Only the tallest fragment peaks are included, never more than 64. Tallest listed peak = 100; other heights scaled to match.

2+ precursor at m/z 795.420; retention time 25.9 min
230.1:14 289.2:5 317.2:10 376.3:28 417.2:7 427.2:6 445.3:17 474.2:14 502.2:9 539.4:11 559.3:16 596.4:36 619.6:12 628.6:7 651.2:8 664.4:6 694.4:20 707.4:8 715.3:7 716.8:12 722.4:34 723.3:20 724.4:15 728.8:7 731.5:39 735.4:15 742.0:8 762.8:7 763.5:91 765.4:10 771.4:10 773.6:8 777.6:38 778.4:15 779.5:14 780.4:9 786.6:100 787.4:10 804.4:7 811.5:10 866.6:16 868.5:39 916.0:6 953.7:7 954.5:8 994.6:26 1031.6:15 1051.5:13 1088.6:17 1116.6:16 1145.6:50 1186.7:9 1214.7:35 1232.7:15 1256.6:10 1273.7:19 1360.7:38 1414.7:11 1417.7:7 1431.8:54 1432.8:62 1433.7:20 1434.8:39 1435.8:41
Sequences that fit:
1. [+229.1629]-SQGGYGSQGYK[+229.1629] (confidence 0.99)
Mods: a TMT 6/10/11-plex tag on the N-terminus and a TMT 6/10/11-plex tag on K11
Elemental formula: C64[13C]8H110N16[15N]2O22
Measured neutral mass: 1588.825 Da
Cleavage: one end was not made by the enzyme
Ion assignments: 289.2 is a1, 317.2 is b1, 376.3 is y1, 417.2 is a2, 427.2 is b2-H2O, 445.3 is b2, 474.2 is a3, 502.2 is b3, 539.4 is y2, 559.3 is b4, 596.4 is y3, 628.6 is y10-H2O++, 694.4 is a5, 707.4 is y4-NH3, 722.4 is b5, 723.3 is b5 isotope, 724.4 is y4, 786.6 is precursor-H2O++, 811.5 is y5, 866.6 is b7, 868.5 is y6, 994.6 is b8, 1031.6 is y7, 1051.5 is b9, 1088.6 is y8, 1145.6 is y9, 1214.7 is b10, 1256.6 is y10-NH3, 1273.7 is y10

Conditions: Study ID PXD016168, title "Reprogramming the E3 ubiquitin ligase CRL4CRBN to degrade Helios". The sample was obtained from Homo sapiens. Sample conditions: run type: fraction series; strain: Jurkat; material: cells; health: T-cell acute lymphoblastic leukemia cell line; time: 4 hours; tmt channels: vehicle (DMSO) x3, ALV1 1 µM, ALV2 1 µM; fraction: 24. For digestion, trypsin was used. Instrument: Orbitrap Fusion Lumos (fragmentation by CID). The fragment scans are low resolution (about ±0.5 m/z).